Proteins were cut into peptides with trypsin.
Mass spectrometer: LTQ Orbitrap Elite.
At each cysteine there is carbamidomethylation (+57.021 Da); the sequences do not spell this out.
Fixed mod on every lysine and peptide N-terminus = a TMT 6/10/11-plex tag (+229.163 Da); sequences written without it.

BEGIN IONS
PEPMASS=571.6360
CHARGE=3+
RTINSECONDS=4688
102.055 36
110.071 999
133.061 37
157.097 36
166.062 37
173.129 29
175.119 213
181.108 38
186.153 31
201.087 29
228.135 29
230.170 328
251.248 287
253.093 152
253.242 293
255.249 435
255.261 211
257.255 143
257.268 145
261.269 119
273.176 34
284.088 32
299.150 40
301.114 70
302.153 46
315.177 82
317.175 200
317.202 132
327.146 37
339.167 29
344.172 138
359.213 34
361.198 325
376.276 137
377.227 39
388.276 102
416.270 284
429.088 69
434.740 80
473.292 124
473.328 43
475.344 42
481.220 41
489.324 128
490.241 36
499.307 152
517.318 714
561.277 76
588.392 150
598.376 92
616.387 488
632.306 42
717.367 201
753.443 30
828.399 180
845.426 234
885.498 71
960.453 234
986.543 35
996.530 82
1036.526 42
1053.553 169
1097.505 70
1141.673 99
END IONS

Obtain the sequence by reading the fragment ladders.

The neutral mass is 1711.886 Da for the 3+ precursor at m/z 571.6360.

From the C-terminus, the y series, with water plus one proton (19.018) as its origin:
y1 175.119: +156.101 = R
y2 361.198: +186.079 = W
y3 490.241: +129.043 = E
y4 561.277: +71.036 = A
y(n) 717.367: +156.090 = possibly R, or G + V (order not shown)
y(n) 845.426: +128.059 = Q
y(n) 960.453: +115.027 = D
y(n) 1097.505: +137.052 = H
From: last y ion; to: whole peptide (MH+); difference: 615.39 = residues left unassigned

b series, reading in from the N-terminus, initial value a proton (1.007):
b1 317.202: +316.195 = S with the terminal +229.16
b2 416.270: +99.068 = V
b3 517.318: +101.048 = T
b4 616.387: +99.069 = V
b5 753.443: +137.056 = H
b7 996.530: +243.087 = possibly D + Q, or E + N, or G + W (order not shown)
b8 1053.553: +57.023 = G

Given the precursor mass, the b ion at 1053.553 and the y ion at 561.277 break bonds that are 99.07 apart: V

So the match is SVTVHDQGVAEWR, and its mass works out to 1711.884 Da.

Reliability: 0.99
Peak labels: 175.119 -> y_1, 361.198 -> y_2, 490.241 -> y_3, 561.277 -> y_4, 717.367 -> y_6, 845.426 -> y_7, 960.453 -> y_8, 1097.505 -> y_9, 317.202 -> b_1, 416.270 -> b_2, 517.318 -> b_3, 616.387 -> b_4, 753.443 -> b_5, 377.227 -> b_5²⁺, 434.740 -> b_6²⁺, 996.530 -> b_7, 1053.553 -> b_8, 344.172 -> y_2-NH3, 828.399 -> y_7-NH3, 499.307 -> b_3-H2O, 598.376 -> b_4-H2O, 1036.526 -> b_8-NH3, 388.276 -> a_2, 489.324 -> a_3, 588.392 -> a_4, 157.097 -> int GV, 201.087 -> int AE, 228.135 -> int GVA, 253.093 -> int HD, 301.114 -> int DQG, 102.055 -> Imm-E, 110.071 -> Imm-H, 230.170 -> tag ion